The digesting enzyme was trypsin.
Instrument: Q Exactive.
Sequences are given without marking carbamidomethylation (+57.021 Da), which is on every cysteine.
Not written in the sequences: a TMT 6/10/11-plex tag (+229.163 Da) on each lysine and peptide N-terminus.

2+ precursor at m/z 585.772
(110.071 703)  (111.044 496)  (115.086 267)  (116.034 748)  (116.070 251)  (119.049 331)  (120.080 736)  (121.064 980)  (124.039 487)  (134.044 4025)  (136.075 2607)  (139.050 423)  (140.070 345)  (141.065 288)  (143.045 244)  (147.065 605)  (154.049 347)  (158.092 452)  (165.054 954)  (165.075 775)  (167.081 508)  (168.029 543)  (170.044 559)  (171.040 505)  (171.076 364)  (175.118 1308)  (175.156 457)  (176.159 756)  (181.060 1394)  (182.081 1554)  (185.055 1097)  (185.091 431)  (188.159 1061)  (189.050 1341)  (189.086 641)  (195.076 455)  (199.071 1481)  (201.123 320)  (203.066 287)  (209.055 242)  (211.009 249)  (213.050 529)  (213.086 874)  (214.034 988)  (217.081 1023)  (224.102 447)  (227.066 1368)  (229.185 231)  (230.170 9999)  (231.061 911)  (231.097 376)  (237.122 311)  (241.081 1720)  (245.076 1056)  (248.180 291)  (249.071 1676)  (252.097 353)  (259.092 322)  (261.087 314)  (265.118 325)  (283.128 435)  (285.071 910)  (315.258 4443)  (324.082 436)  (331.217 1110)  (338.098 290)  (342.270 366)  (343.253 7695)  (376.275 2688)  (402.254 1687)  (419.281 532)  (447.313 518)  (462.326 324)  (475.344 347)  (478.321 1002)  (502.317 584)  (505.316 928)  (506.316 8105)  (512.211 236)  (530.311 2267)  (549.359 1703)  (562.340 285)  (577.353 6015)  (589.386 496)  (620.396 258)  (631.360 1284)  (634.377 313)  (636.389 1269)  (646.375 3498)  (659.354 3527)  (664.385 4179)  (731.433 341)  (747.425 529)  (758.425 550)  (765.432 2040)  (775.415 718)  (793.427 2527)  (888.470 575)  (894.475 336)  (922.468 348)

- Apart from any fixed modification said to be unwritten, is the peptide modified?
  No, nothing to report.

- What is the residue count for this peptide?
  The peptide is 8 residues long.

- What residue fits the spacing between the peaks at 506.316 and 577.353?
  Between the peaks lies a gap of 71.037, matching alanine (A), for which the residue mass is 71.037.

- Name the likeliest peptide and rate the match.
  IYASEEDD (confidence 0.99)

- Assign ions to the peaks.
  y(1)-H2O at 116.034, y(1) at 134.044, imm. Y at 136.075, int. SE-CO at 189.086, int. SE-H2O at 199.071, int. SE at 217.081, int. ED-H2O at 227.066, cleaved tag at 230.170, y(2)-H2O at 231.061, int. EE-CO at 231.097, int. EE-H2O at 241.081, int. ED at 245.076, y(2) at 249.071, int. EE at 259.092, a(1) at 315.258, b(1) at 343.253, a(2) at 478.321, b(2) at 506.316, a(3) at 549.359, b(3) at 577.353, a(4) at 636.389, b(4)-H2O at 646.375, b(4) at 664.385, a(5) at 765.432, b(5)-H2O at 775.415, b(5) at 793.427, a(6) at 894.475, b(6) at 922.468

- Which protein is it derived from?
  Mitotic interactor and substrate of PLK1 (MISP, Q8IVT2), residues 672 to 679.